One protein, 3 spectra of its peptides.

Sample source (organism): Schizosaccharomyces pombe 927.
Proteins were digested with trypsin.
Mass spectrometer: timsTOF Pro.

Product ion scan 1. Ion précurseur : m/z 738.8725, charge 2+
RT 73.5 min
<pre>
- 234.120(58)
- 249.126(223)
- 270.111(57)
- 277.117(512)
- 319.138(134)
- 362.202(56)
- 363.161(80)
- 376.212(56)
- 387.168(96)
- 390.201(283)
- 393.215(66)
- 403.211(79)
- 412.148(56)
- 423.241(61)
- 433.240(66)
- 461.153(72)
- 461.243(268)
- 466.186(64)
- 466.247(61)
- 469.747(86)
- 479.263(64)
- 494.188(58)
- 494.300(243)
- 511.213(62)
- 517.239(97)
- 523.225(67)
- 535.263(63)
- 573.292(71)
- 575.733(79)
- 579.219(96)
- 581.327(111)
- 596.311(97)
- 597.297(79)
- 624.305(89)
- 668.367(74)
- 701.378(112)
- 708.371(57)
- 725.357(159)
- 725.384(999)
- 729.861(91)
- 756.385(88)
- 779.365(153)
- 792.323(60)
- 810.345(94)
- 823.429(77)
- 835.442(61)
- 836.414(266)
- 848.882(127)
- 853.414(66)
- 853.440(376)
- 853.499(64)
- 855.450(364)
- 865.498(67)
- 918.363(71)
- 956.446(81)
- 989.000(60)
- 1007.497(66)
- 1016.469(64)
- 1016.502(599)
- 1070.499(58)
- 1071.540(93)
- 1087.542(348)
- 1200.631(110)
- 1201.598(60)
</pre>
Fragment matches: y4 494.300, y5 +S 581.327, y6 +S 668.367, y7 +G 725.384, y8 +Q 853.440, y9 +Y 1016.502, y10 +A 1087.542, y11 +I 1200.631, b2 +FE 277.117, b3 +I 390.201, b4 +A 461.243, b5 +Y 624.305, b10 1070.499, y8-18 835.442, y8-17 836.414, y10-18^2 535.263, a2 249.126, a3 362.202, a5 596.311, precursor-18^2 729.861
Best hit: FEIAYQGSSSFIK [99%]

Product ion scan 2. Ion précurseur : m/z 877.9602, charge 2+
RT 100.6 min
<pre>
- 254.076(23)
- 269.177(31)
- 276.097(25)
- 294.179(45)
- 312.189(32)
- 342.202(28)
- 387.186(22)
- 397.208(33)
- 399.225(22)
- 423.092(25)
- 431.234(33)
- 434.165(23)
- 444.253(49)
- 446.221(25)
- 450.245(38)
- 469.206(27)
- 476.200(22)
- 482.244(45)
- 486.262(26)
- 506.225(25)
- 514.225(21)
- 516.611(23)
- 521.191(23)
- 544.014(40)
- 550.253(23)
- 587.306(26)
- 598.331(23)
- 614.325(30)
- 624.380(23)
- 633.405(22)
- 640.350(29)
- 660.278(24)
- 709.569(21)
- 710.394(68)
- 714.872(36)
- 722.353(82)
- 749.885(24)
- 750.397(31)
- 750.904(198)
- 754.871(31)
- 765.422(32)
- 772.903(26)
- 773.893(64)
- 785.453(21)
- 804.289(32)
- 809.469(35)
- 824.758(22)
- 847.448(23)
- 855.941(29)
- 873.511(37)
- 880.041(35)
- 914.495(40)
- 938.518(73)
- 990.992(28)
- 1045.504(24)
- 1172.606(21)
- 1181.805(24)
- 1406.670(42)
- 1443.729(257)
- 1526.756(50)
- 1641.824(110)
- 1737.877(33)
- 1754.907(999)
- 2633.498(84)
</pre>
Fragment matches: y3 +QFR 450.245, y5 +LF 710.394, y6 +V 809.469, y7 +E 938.518, y9 +SF 1172.606, y12 +PSS 1443.729, y12^2 722.353, y13^2 +T 772.903, y14 +P 1641.824, b3 +LPT 312.189, b10 1045.504, y13-18 1526.756, b3-18 294.179, precursor 1754.907, EVL internal 342.202, PSSSF internal 506.225
Best hit: LPTPSSSFEVLFQFR [99%]

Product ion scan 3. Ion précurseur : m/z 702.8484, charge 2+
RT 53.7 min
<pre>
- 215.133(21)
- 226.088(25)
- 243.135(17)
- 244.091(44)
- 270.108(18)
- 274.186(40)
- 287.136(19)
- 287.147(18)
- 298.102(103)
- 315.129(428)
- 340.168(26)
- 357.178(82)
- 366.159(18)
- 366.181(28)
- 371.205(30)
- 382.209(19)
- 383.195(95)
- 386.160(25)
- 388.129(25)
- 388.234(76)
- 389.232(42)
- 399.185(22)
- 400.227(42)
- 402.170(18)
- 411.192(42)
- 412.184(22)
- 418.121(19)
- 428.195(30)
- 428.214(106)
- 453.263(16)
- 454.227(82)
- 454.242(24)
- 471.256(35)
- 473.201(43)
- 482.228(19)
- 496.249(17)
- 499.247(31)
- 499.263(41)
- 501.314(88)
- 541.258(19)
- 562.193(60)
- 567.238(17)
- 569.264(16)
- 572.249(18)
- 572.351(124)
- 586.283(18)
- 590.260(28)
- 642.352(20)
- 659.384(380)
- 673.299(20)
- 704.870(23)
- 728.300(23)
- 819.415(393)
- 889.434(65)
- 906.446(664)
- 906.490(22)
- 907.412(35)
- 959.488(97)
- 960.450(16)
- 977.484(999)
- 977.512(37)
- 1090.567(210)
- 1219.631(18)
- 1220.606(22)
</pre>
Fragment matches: y2 +VR 274.186, y3 +N 388.234, y4 +L 501.314, y5 +A 572.351, y6 +S 659.384, y7 +C(cam) 819.415, y8 +S 906.446, y9 +A 977.484, y10 +I 1090.567, b3 +ANE 315.129, b4 +I 428.214, b5 +A 499.247, b6 +S 586.283, y3-17 371.205, y6-17 642.352, y9-17 960.450, b3-17 298.102, b5-17 482.228, b7-18 728.300, a3 287.136, a5 471.256, EI internal 243.135, NE internal 244.091, NEI internal 357.178
Best hit: ANEIASC(cam)SALNVR [99%]

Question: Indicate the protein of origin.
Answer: L-type lectin-like domain-containing protein C126.08c (SPCC126.08c, O94401).

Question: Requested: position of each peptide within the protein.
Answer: LPTPSSSFEVLFQFR (77-91), ANEIASCSALNVR (166-178), FEIAYQGSSSFIK (198-210).

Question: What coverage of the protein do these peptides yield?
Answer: 13% of the protein: 41 of 312 residues.